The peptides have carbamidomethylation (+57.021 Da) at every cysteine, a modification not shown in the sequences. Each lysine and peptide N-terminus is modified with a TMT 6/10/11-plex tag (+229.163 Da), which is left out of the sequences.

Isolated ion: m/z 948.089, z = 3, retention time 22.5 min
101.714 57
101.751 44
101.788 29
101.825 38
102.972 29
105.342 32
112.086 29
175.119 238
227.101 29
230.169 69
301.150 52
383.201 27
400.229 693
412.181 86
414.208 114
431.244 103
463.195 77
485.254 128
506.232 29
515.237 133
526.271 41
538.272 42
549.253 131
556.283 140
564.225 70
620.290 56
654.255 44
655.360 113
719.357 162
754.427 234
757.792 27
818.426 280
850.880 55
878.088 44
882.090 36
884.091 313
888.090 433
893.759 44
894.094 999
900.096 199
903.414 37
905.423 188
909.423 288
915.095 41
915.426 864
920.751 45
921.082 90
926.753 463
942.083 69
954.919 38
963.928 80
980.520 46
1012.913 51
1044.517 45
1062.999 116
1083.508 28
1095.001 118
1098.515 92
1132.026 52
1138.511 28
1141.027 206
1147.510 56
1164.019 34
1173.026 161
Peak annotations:
  175.12 y1
  400.23 y3
  654.26 y5
  463.20 y7(2+)
  564.23 y9(2+)
  757.79 y13(2+)
  1012.91 y18(2+)
  1147.51 y21(2+)
  549.25 b3
  620.29 b4
  719.36 b5
  818.43 b6
  1044.52 b8
  1095.00 b19(2+)
  1138.51 b20(2+)
  383.20 y3-NH3
  556.28 y5-H3PO4
  414.21 y7-H3PO4(2+)
  515.24 y9-H3PO4(2+)
  850.88 y16-H3PO4(2+)
  963.93 y18-H3PO4(2+)
  1063.00 y20-H3PO4(2+)
  1098.52 y21-H3PO4(2+)
  485.25 b3-CH4SO
  655.36 b5-CH4SO
  754.43 b6-CH4SO
  980.52 b8-CH4SO
  1173.03 b21-H3PO4(2+)
  915.43 parent-H3PO4(3+)
  926.75 parent-CH4SO(3+)
  942.08 parent-H2O(3+)
  227.10 int(PE)
  412.18 int(PEGQ)
  112.09 immonium R-NH3
  230.17 tag ion
Proposed peptides:
- GM[Oxidation]DAVVPEGQVGSQDSDRDSS[Phospho]PQR (confident)
Mods: oxidation on M2 and phosphorylation on S21
Molecular formula: C107[13C]4H182N34[15N]O48PS
Backbone bonds with an ion: 12 of 23
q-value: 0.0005
Protein: Lariat debranching enzyme (dbr1, Q7T3E4)
Location: 453-476
Organism: Danio rerio
Precursor neutral mass: 2841.245 Da
Stretches of unproven order: G1-D3, P7-E8, G9-V11, G12-D15, S16-D17, R18-D19, P22-Q23

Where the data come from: The sample was obtained from Danio rerio. Sample details: material: liver; extract: IMAC phosphopeptide enrichment; tmt mix: wild type and elovl6 knockout livers. Digest: trypsin. Setup: Q Exactive Plus, HCD.